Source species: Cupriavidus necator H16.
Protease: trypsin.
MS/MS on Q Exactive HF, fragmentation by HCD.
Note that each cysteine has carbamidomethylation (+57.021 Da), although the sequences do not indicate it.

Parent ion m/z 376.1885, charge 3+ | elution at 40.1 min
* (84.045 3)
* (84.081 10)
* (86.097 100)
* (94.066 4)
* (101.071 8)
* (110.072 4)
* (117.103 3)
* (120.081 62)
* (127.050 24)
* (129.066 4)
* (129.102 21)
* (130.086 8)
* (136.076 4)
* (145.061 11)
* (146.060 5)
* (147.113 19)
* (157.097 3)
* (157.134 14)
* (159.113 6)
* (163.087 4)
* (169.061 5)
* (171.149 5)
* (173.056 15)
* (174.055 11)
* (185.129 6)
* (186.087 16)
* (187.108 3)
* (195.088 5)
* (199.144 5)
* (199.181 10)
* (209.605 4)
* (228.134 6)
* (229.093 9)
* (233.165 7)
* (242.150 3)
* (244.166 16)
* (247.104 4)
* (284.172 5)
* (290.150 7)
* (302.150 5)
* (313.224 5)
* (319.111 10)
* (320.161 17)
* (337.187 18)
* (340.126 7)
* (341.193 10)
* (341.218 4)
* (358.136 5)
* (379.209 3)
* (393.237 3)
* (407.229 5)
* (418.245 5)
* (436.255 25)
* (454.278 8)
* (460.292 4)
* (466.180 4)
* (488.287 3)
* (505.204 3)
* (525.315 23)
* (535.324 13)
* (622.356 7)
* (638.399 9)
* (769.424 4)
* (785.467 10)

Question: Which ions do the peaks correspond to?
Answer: 147.113 [y1 +K]; 337.187 [y2 +W(+3.99)]; 436.255 [y3 +V]; 535.324 [y4 +V]; 622.356 [y5 +S]; 769.424 [y6 +F]; 173.056 [b2 +GD]; 358.136 [b4 +GQ]; 505.204 [b5 +F]; 129.102 [y1-H2O]; 130.086 [y1-NH3]; 320.161 [y2-NH3]; 418.245 [y3-H2O]; 340.126 [b4-H2O]; 145.061 [a2]; 84.045 [imm(Q-NH3)]; 84.081 [imm(K-NH3)]; 101.071 [imm(Q)]; 120.081 [imm(F)]

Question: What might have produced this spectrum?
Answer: GDGQFSVVW(+3.99)K (good)

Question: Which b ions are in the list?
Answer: b2, b4 and b5.

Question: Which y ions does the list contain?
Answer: y1, y2, y3, y4, y5 and y6.